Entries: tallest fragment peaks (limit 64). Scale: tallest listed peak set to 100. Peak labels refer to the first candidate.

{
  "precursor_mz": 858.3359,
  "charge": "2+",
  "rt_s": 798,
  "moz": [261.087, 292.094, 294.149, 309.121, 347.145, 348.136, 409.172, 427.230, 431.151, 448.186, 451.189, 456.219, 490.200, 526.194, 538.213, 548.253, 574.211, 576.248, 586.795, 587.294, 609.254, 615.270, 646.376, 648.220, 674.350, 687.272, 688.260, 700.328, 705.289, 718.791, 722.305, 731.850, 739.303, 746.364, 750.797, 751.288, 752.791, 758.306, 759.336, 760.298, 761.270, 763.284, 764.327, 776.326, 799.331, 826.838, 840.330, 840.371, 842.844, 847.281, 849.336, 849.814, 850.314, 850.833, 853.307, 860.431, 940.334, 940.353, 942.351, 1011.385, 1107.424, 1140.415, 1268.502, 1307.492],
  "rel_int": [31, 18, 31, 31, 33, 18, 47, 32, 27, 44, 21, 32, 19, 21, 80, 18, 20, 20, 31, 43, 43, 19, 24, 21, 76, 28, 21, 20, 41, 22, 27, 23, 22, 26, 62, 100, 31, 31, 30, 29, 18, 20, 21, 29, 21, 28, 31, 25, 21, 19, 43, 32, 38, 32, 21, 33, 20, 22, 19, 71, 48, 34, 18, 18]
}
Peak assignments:
294.149: y2
409.172: y3
538.213: y4
609.254: y5
853.307: y7
940.353: y8
1011.385: y9
1140.415: y10
1268.502: y11
750.797: y13(2+)
347.145: b3
448.186: b4
576.248: b5
705.289: b6
776.326: b7
1107.424: b10
1307.492: b12
718.791: y13-64(2+)
687.272: b6-18
688.260: b6-17
758.306: b7-18
548.253: a5
849.336: parent-18(2+)
849.814: parent-17(2+)
490.200: internal MTQE
850.314: parent-17(2+) iso1
Interpretation: SQMTQEASDEAEDM(+15.99)K (firm)
Mods: oxidation on M14
Formula: C65H106N18O32S2
Matched intensity: 46%
Bond coverage: 11 of 14
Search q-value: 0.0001
Taxon: Homo sapiens
Measured neutral mass: 1714.657 Da

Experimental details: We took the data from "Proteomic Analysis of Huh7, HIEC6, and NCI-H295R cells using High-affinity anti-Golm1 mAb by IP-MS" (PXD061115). Source organism: Homo sapiens. Sample conditions: strain: NCI-H295R; treatment: control IgG pull-down; extract: immunoprecipitation. The digestion used trypsin. The mass spectrometer was Bruker Daltonics timsTOF series.